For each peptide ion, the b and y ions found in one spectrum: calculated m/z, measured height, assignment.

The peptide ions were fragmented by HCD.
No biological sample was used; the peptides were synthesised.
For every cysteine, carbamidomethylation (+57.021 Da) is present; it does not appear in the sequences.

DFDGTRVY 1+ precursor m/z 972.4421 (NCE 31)
263.103 5.0 = b2;
281.150 1.0 = y2;
378.130 4.0 = b3;
435.151 3.0 = b4;
437.251 2.0 = y3;
536.199 3.0 = b5;
538.298 1.0 = y4;
595.320 100.0 = y5;
692.300 16.0 = b6;
710.347 4.0 = y6;
791.368 4.0 = b7;
857.415 39.0 = y7

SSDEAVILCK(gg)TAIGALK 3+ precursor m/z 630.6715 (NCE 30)
147.113 31.0 = y1;
175.071 68.0 = b2;
260.197 27.0 = y2;
290.098 31.0 = b3;
331.234 11.0 = y3;
388.255 65.0 = y4;
419.141 16.0 = b4;
458.285 17.0 = y8++;
490.178 25.0 = b5;
501.340 32.0 = y5;
538.300 72.0 = y9++;
572.377 37.0 = y6;
589.246 25.0 = b6;
594.842 100.0 = y10++;
651.384 71.0 = y11++;
673.424 79.0 = y7;
700.918 39.0 = y12++;
702.330 10.0 = b7;
736.437 40.0 = y13++;
800.958 17.0 = y14++;
815.415 4.0 = b8;
858.472 29.0 = y15++;
901.988 6.0 = y16++;
915.562 47.0 = y8;
1075.593 77.0 = y9;
1188.677 67.0 = y10;
1301.761 30.0 = y11;
1400.829 3.0 = y12

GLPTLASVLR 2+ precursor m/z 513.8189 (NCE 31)
171.113 19.0 = b2;
175.119 4.0 = y1;
288.203 2.0 = y2;
369.213 2.0 = b4;
387.271 3.0 = y3;
428.766 100.0 = y8++;
474.303 18.0 = y4;
545.341 43.0 = y5;
658.425 53.0 = y6;
759.472 41.0 = y7;
856.525 35.0 = y8

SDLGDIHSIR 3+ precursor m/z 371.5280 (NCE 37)
175.119 51.0 = y1;
203.066 19.0 = b2;
256.651 74.0 = y4++;
288.203 15.0 = y2;
313.193 11.0 = y5++;
370.706 3.0 = y6++;
375.235 100.0 = y3;
399.217 8.0 = y7++;
512.294 83.0 = y4;
625.378 35.0 = y5;
740.405 8.0 = y6;
797.426 27.0 = y7

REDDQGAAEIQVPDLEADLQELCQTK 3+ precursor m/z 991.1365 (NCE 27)
147.113 7.0 = y1;
248.160 9.0 = y2;
376.219 8.0 = y3;
386.665 5.0 = b7++;
401.178 2.0 = b3;
422.183 14.0 = b8++;
486.704 37.0 = b9++;
516.205 11.0 = b4;
536.250 28.0 = y4;
543.247 32.0 = b10++;
607.276 27.0 = b11++;
644.263 7.0 = b5;
649.334 16.0 = y5;
656.810 42.0 = b12++;
701.285 4.0 = b6;
705.336 2.0 = b13++;
724.359 3.0 = y12++;
772.322 21.0 = b7;
778.376 19.0 = y6;
830.398 86.0 = y14++;
843.359 21.0 = b8;
879.933 17.0 = y15++;
883.913 3.0 = b16++;
906.435 20.0 = y7;
972.402 83.0 = b9;
976.945 2.0 = b18++;
1019.519 16.0 = y8;
1033.487 2.0 = b19++;
1085.486 34.0 = b10;
1134.546 24.0 = y9;
1205.583 26.0 = y10;
1213.544 51.0 = b11;
1298.595 2.0 = b23++;
1312.613 100.0 = b12;
1334.626 20.0 = y11;
1524.693 3.0 = b14;
1562.737 5.0 = y13;
1637.777 2.0 = b15;
1659.789 92.0 = y14;
1758.858 5.0 = y15;
1886.916 2.0 = y16

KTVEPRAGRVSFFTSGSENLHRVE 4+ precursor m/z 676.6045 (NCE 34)
148.060 34.9 = y1;
230.150 14.0 = b2;
247.129 7.0 = y2;
270.648 23.3 = y4++;
327.190 4.7 = y5++;
384.212 7.0 = y6++;
403.230 34.9 = y3;
458.261 7.0 = b4;
492.249 11.6 = y8++;
520.760 4.7 = y9++;
540.289 100.0 = y4;
574.309 4.7 = b16+++;
603.320 7.0 = b17+++;
653.373 30.2 = y5;
664.875 4.7 = b12++;
749.386 32.6 = y20+++;
767.416 34.9 = y6;
788.933 7.0 = b14++;
819.763 14.0 = b22+++;
825.423 16.3 = y22+++;
832.449 4.7 = b15++;
859.105 25.6 = y23+++;
860.960 20.9 = b16++;
896.458 18.6 = y7;
904.476 20.9 = b17++;
968.997 30.2 = b18++;
983.490 7.0 = y8;
1026.019 39.6 = b19++;
1040.512 7.0 = y9;
1082.561 7.0 = b20++;
1127.544 7.0 = y10

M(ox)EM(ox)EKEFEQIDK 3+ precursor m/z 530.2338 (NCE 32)
147.113 78.0 = y1;
252.145 4.0 = y4++;
262.140 100.0 = y2;
277.085 29.0 = b2;
316.666 1.0 = y5++;
341.133 1.0 = b5++;
375.224 57.0 = y3;
390.200 15.0 = y6++;
405.654 9.0 = b6++;
424.121 13.0 = b3;
479.188 5.0 = b7++;
503.282 51.0 = y4;
518.769 27.0 = y8++;
543.710 6.0 = b8++;
553.163 11.0 = b4;
583.290 19.0 = y9++;
607.739 5.0 = b9++;
632.325 74.0 = y5;
656.808 69.0 = y10++;
664.281 3.0 = b10++;
681.258 8.0 = b5;
721.329 32.0 = y11++;
779.393 71.0 = y6;
810.301 15.0 = b6;
908.436 34.0 = y7;
957.369 4.0 = b7;
1036.531 7.0 = y8;
1086.412 4.0 = b8;
1165.573 3.0 = y9;
1214.470 2.0 = b9

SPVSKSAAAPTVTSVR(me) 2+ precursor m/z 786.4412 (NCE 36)
185.092 31.0 = b2;
189.135 25.0 = y1;
284.160 31.0 = b3;
371.193 19.0 = b4;
499.287 7.0 = b5;
773.452 74.0 = y7;
844.489 35.0 = y8;
915.526 41.0 = y9;
986.563 49.0 = y10;
1073.595 100.0 = y11;
1201.690 20.0 = y12;
1288.722 29.0 = y13

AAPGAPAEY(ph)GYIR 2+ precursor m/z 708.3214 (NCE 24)
297.156 1.0 = b4;
368.193 8.0 = b5;
524.729 7.0 = y8++;
560.247 1.0 = y9++;
637.284 100.0 = y11++;
672.803 2.0 = y12++;
1048.450 18.0 = y8;
1176.509 1.0 = y10

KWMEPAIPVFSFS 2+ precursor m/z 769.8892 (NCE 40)
106.050 2.0 = y1;
253.118 55.0 = y2;
315.182 6.0 = b2;
340.150 4.0 = y3;
372.181 3.0 = b6++;
428.723 3.0 = b7++;
446.222 10.0 = b3;
477.249 3.0 = b8++;
487.219 5.0 = y4;
575.265 24.0 = b4;
672.317 4.0 = b5;
683.340 8.0 = y6;
743.354 39.0 = b6;
856.439 100.0 = b7;
953.491 3.0 = b8;
1052.560 17.0 = b9;
1199.628 2.0 = b10